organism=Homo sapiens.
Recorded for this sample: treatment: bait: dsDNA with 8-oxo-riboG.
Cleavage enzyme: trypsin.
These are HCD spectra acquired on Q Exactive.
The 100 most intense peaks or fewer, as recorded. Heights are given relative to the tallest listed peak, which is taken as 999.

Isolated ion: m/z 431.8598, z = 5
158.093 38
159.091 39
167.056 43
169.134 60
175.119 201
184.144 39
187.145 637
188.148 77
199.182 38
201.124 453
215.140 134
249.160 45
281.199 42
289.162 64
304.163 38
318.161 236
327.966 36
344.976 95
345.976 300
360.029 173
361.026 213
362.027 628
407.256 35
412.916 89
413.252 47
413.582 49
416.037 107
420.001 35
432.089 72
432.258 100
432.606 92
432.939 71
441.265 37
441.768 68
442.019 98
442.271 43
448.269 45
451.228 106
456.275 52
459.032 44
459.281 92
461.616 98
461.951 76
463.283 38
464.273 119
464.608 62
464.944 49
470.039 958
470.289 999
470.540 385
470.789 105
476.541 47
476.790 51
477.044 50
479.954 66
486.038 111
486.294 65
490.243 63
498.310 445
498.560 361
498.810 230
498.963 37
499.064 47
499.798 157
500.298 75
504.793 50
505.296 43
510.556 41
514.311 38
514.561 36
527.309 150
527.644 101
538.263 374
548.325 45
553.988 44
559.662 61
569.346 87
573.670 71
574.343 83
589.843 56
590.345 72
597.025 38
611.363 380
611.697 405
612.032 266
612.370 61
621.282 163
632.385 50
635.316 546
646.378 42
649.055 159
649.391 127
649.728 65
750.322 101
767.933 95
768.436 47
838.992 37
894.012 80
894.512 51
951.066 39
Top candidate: TVPKRQIELRPRPQSPPR [90%]
Formula: C94H163N33O25; Calculated monoisotopic mass: 2154.2498 Da; Precursor error: +5.9 ppm; Backbone bonds with an ion: 5 of 17; From protein: Proline-rich basic protein 1 (PROB1, E7EW31); Organism: Homo sapiens; Observed mass: 2154.263 Da; Residues whose order the peaks leave open: T1-V2, P3-E8, L9-R10, P11-S15
What each peak is: 158.093 -> y1-NH3 | 175.119 -> y1 | 201.124 -> b2 | 476.790 -> b8 2+ | 611.363 -> b10 2+ | 894.012 -> b15 2+ | 894.512 -> b15 2+ 13C